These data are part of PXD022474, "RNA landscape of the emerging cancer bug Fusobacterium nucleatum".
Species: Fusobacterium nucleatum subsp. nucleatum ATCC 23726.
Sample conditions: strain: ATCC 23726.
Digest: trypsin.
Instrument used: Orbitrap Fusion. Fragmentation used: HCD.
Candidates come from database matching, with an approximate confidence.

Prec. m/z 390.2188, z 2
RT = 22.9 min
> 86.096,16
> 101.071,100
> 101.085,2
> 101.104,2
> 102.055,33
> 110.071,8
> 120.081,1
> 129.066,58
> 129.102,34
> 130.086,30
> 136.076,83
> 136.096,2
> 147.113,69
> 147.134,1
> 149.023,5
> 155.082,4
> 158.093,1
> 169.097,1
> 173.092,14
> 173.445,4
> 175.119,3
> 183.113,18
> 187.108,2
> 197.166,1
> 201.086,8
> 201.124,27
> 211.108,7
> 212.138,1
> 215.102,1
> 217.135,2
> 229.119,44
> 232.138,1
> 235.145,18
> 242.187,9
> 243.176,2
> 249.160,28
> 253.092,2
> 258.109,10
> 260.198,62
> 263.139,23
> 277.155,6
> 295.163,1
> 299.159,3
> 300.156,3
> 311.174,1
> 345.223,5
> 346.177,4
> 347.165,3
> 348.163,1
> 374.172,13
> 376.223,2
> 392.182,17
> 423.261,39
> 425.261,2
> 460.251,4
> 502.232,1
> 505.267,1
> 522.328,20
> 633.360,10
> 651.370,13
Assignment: GAEVYLK
Probability: 99%
Alternatives: none in contention
Modified residues: none
Elemental formula: C36H58N8O11
Monoisotopic mass: 778.4225 Da
Explained intensity: 90%
From protein: Fe(3+) ions import ATP-binding protein FbpC (fbpC, Q8RGC8)
Species: Fusobacterium nucleatum
Observed mass: 778.423 Da
Annotated peaks: 147.113 y1 | 260.198 y2 | 423.261 y3 | 522.328 y4 | 651.370 y5 | 129.066 b2 | 258.109 b3 | 129.102 y1-H2O | 130.086 y1-NH3 | 242.187 y2-H2O | 633.360 y5-H2O | 502.232 b5-H2O | 101.071 a2 | 173.092 internal-AE-CO | 201.086 internal-AE | 201.124 internal-EV-CO | 211.108 internal-EV-H2O | 229.119 internal-EV | 235.145 internal-VY-CO | 249.160 internal-YL-CO | 263.139 internal-VY | 277.155 internal-YL | 300.156 internal-AEV | 374.172 internal-EVY-H2O | 376.223 internal-VYL | 392.182 internal-EVY | 505.267 internal-EVYL | 86.096 Imm-L/I | 102.055 Imm-E | 136.076 Imm-Y